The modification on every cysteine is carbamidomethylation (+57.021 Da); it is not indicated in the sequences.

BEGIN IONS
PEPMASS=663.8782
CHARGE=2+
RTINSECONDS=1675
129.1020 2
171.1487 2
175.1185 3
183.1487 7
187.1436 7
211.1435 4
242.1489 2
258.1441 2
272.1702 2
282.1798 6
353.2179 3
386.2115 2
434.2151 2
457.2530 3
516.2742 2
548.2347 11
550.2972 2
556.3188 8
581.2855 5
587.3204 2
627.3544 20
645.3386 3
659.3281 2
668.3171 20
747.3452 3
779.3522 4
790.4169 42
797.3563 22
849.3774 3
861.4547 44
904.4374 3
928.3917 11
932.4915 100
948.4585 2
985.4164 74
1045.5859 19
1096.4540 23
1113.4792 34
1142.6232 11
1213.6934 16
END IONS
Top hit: LAPIAAYAVANPR (99%)
Modified residues: none
Molecular formula: C61H99N17O16
Calculated monoisotopic mass: 1325.7456 Da
Backbone bonds with an ion: 11 of 12
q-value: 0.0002
Protein match: Uncharacterized protein (PPAR00522_LOCUS6061, A0A7S0UVM6)
Residues: 120-132
Measured neutral mass: 1325.742 Da
Residues whose order the peaks leave open: L1-A2
Fragment matches: 175.1185: y1, 272.1702: y2, 386.2115: y3, 457.2530: y4, 556.3188: y5, 627.3544: y6, 790.4169: y7, 861.4547: y8, 932.4915: y9, 1045.5859: y10, 1142.6232: y11, 282.1798: b3, 183.1487: int PI-CO, 211.1435: int PI, 242.1489: int AVA, 353.2179: int APIA, 587.3204: int PIAAYA
Likely interfering peptide: TLQGMESFCVR/2 at m/z 664.31, with 434.2151: y3, 581.2855: y4, 668.3171: y5, 797.3563: y6, 928.3917: y7, 985.4164: y8, 1113.4792: y9

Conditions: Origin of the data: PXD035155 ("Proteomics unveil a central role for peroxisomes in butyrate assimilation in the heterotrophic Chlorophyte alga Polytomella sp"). Sample from Polytomella sp. SAG 198.80. The study asks which metabolic pathways let the non-photosynthetic green alga Polytomella sp. assimilate butyrate, a volatile fatty acid found in dark fermentation effluents. Cells were grown on acetate or butyrate at 1 gC/L, sampled in exponential phase and compared by label-free quantitative proteomics, with three biological replicates per carbon source. Conditions of this sample: strain: SAG 198.80; material: cells; medium: HBP medium with butyrate (1 gC/L); time: exponential growth phase. Protease: trypsin. Spectrometer: Q Exactive HF.